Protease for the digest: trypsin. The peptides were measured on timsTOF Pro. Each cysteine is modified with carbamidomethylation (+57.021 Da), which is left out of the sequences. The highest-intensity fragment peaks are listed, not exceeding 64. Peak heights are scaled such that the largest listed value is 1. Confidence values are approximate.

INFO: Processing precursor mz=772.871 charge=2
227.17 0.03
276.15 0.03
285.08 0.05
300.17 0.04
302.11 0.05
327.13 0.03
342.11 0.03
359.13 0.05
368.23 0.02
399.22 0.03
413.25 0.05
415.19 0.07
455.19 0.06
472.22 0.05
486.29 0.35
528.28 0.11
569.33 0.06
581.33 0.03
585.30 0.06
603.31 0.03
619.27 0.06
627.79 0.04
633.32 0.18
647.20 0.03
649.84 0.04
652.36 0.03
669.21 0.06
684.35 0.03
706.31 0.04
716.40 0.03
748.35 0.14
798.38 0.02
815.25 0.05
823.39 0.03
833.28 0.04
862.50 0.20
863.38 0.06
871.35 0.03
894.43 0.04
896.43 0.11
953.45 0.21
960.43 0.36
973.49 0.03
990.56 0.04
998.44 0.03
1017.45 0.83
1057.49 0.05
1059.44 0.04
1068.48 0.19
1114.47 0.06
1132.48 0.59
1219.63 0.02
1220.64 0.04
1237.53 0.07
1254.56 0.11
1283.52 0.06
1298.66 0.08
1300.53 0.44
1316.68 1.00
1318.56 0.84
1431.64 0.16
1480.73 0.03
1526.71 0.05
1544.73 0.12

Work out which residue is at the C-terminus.
Lysine, i.e. K.

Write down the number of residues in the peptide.
Residue count: 13.

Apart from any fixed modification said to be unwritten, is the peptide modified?
Yes. To report: oxidation on M9.

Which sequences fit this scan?
ILWDGPDDM[Oxidation]PLEK, firm, 99%

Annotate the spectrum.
{"227.17": "b2", "276.15": "y2", "300.17": "internal LW", "302.11": "internal WD", "359.13": "internal WDG", "413.25": "b3", "415.19": "internal LWD", "472.22": "internal LWDG", "486.29": "y4", "528.28": "b4", "569.33": "y5-CH4SO", "585.30": "b5", "633.32": "y5", "684.35": "y6-CH4SO", "748.35": "y6", "863.38": "y7", "896.43": "y8-CH4SO", "953.45": "y9-CH4SO", "960.43": "y8", "1017.45": "y9", "1059.44": "b9", "1068.48": "y10-CH4SO", "1114.47": "y10-H2O", "1132.48": "y10", "1254.56": "y11-CH4SO", "1300.53": "y11-H2O", "1318.56": "y11", "1431.64": "y12", "1544.73": "precursor"}
Another precursor seems to contribute: DLPNDQPLASAYIK (2+, m/z 772.90): y5 581.33, y6 652.36, y8 862.50, y9 990.56, y11 1219.63, y12 1316.68